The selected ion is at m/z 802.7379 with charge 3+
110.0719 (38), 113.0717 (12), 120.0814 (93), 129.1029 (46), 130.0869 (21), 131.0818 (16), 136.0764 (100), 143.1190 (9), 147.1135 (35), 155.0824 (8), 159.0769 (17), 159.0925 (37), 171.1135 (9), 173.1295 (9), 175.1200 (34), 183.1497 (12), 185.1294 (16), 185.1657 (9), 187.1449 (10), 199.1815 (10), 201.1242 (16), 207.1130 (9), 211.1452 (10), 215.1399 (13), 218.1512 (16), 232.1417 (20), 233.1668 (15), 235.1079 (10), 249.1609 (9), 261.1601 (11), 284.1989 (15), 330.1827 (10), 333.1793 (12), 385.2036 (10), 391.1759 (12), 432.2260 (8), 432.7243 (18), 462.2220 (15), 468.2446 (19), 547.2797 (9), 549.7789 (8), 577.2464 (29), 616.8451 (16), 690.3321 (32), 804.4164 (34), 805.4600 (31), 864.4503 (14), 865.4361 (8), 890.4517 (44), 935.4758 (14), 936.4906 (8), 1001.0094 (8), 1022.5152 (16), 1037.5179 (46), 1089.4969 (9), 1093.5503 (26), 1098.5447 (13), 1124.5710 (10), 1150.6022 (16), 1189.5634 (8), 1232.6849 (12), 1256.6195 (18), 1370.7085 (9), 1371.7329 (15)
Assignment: GTPMRPGPIDAYLFSLIDEDAK
Match confidence: 0.99
Modified residues: none
Calculated mass: 2405.1937 Da
Bonds covered: 12 of 21
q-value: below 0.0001
Measured neutral mass: 2405.192 Da
Order not fixed by the main ion series: G1-T2, P3-D10, S15-L16
Annotated peaks:
120.08 F immonium
129.10 y1-H2O
130.09 y1-NH3
131.08 a2
136.08 Y immonium
147.11 y1
155.08 int PG
159.08 b2
183.15 int PI-CO
201.12 y2-NH3
207.11 int AY-CO
211.15 int PI
218.15 y2
233.17 int LF-CO
235.11 int AY
261.16 int LF
333.18 y3
385.20 int PMR
462.22 y4
547.28 b11++
577.25 y5
690.33 y6
890.45 y8
1022.52 b10
1037.52 y9
1093.55 b11
1124.57 y20++
1150.60 y10
1256.62 b12

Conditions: enzyme=trypsin. Method used for fragmentation: HCD.